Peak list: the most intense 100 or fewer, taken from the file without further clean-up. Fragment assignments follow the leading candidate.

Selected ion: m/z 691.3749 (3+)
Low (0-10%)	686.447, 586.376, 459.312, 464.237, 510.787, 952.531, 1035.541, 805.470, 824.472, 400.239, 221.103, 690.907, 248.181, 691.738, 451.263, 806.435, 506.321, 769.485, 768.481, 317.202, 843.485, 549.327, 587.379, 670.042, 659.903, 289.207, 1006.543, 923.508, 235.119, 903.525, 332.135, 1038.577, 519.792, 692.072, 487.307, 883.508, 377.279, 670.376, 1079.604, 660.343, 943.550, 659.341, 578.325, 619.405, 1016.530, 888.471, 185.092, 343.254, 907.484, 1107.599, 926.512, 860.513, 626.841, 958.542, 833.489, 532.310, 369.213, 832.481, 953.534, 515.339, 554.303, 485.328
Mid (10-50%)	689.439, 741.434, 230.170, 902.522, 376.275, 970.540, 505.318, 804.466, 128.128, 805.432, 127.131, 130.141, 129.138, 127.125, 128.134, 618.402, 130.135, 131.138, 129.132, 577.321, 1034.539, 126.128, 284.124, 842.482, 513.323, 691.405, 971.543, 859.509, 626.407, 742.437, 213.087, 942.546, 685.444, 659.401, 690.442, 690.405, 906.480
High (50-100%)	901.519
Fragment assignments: y1 376.275, y2 505.318, y3 618.402, y4 689.439, y5 804.466, y6 901.519, y6(2+) 451.263, y7 1038.577, y7(2+) 519.792, b1 317.202, b2 464.237, b3 577.321, b5 805.432, b6 906.480, b7 1034.539, y2-18 487.307, y6-18 883.508, y7-18(2+) 510.787, b2-64 400.239, b3-64 513.323, b4-64 626.407, b5-64 741.434, b6-64 842.482, b6-18 888.471, b7-64 970.540, b7-18 1016.530, b8-64 1107.599, a1 289.207, a3 549.327, a7 1006.543, prec-64(3+) 670.042, int. PD-28 185.092, int. PD 213.087, int. HP 235.119, int. PDA 284.124, intact tag 230.170, reporter ion 126.128, reporter ion 127.125, reporter ion 127.131, reporter ion 128.128, reporter ion 128.134, reporter ion 129.132, reporter ion 129.138, reporter ion 130.135, reporter ion 130.141, reporter ion 131.138, y1 M+1 377.279, y2 M+1 506.321, b3 M+1 578.325, y3 M+1 619.405, prec-64(3+) M+1 670.376, y4 M+1 690.442, b5-64 M+1 742.437, y5 M+1 805.470, b5 M+1 806.435, b6-64 M+1 843.485, y6 M+1 902.522, y6 M+2 903.525, b6 M+1 907.484, b7-64 M+1 971.543, b7 M+1 1035.541
Best match: [TMT6plex]-SM[Oxidation]ILDTQHPDALEK[TMT6plex]
Estimated probability: 99%
Not ruled out: n/a
Mods: a TMT 6/10/11-plex tag on the N-terminus, oxidation on M2 and a TMT 6/10/11-plex tag on K14 | Elemental formula: C84[13C]8H152N20[15N]2O29S | Calculated monoisotopic mass: 2071.1025 Da | Matched intensity: 80% | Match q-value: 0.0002 | Protein's organism: Drosophila melanogaster | Order not shown by the fragments: L4-D5

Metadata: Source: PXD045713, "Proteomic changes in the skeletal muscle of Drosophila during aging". Sample source (organism): Drosophila melanogaster. Sample conditions: run type: fraction series; strain: w1118; material: thorax (skeletal muscle), male; mixed conditions: age 1 week and 8 weeks; fraction: 11. Digestion protease: trypsin. These are HCD spectra acquired on Orbitrap Fusion.